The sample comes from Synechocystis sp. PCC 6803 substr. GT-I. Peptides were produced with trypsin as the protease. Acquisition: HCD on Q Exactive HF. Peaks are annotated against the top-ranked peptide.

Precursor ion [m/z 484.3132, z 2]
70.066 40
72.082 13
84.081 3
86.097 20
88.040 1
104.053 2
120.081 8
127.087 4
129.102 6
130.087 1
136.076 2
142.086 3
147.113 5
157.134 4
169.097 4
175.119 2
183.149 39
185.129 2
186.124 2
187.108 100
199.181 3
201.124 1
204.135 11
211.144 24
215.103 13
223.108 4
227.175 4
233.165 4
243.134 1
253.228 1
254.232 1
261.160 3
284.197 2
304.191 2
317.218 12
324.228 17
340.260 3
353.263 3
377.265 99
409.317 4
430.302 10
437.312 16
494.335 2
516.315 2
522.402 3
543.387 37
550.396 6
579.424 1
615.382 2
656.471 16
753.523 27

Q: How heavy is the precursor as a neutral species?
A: 966.612 Da, which is the difference m/z − 1.00728 multiplied by 2.

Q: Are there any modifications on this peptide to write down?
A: No modification to report.

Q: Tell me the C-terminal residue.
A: Lysine, symbol K.

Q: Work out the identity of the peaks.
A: imm P 70.066, imm V 72.082, imm K-NH3 84.081, imm L/I 86.097, a1 88.040, y1-H2O 129.102, y1-NH3 130.087, y1 147.113, PI-CO internal 183.149, y2-H2O 186.124, a2 187.108, IL-CO internal 199.181, y2 204.135, PI internal 211.144, b2 215.103, IL internal 227.175, LLG internal 284.197, y3 317.218, PIL internal 324.228, ILL internal 340.260, y7(2+) 377.265, y4 430.302, PILL internal 437.312, y5 543.387, PILLL internal 550.396, y6 656.471, y7 753.523

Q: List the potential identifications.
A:
- DVPILLLGK (99%)

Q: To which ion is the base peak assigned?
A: m/z 187.108 is identified as a2, representing the first 2 residues (DV), charge 1+, minus CO.

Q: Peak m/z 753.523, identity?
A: Peak at m/z 753.523, assigned y7: the last 7 residues (PILLLGK), charge 1+.